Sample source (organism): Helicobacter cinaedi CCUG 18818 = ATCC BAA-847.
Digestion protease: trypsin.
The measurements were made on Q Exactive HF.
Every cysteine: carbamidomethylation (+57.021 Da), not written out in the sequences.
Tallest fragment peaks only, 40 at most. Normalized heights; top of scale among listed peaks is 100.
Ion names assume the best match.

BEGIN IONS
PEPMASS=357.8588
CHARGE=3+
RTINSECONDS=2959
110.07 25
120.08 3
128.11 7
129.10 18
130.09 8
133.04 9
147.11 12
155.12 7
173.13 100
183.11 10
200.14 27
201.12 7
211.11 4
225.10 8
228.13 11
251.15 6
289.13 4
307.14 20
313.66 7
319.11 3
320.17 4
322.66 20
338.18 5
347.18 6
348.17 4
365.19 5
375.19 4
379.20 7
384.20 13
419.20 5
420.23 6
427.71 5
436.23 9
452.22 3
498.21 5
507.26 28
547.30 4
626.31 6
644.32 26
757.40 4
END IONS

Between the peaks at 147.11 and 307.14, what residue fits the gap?
A residue mass of 160.03, that of cysteine (C) with carbamidomethylation, matches the observed gap of 160.03.

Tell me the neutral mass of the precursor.
Using (m/z − 1.00728) × 3, the mass is 1070.555 Da.

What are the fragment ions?
y1 147.11, y2 307.14, y3 420.23, y4 507.26, y5 644.32, y5 2+ 322.66, y6 757.40, y6 2+ 379.20, y7 2+ 436.23, b2 201.12, y1-H2O 129.10, y1-NH3 130.09, y2-H2O 289.13, y5-H2O 626.31, y5-H2O 2+ 313.66, y7-NH3 2+ 427.71, b2-H2O 183.11, b5-H2O 547.30, a2 173.13, internal LN-CO 200.14, internal HS 225.10, internal LN 228.13, internal LH 251.15, internal LHS-H2O 320.17, internal LHS 338.18, internal NLH 365.19, internal NLHS 452.22, internal HSLC 498.21, imm H 110.07, imm C(cam) 133.04

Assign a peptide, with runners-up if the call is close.
SLNLHSLCK [99%]

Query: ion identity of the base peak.
Ion a2 is the peak at m/z 173.13: the first 2 residues (SL), charge 1+, minus CO.

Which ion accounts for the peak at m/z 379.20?
That's y6 2+ at m/z 379.20, in other words the last 6 residues (LHSLCK), charge 2+.

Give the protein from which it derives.
Polysaccharide biosynthesis protein (HCBAA847_1709, A0AAI8QHM9), residues 193 to 201.

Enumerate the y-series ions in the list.
y1, y2, y3, y4, y5, y6 and y7.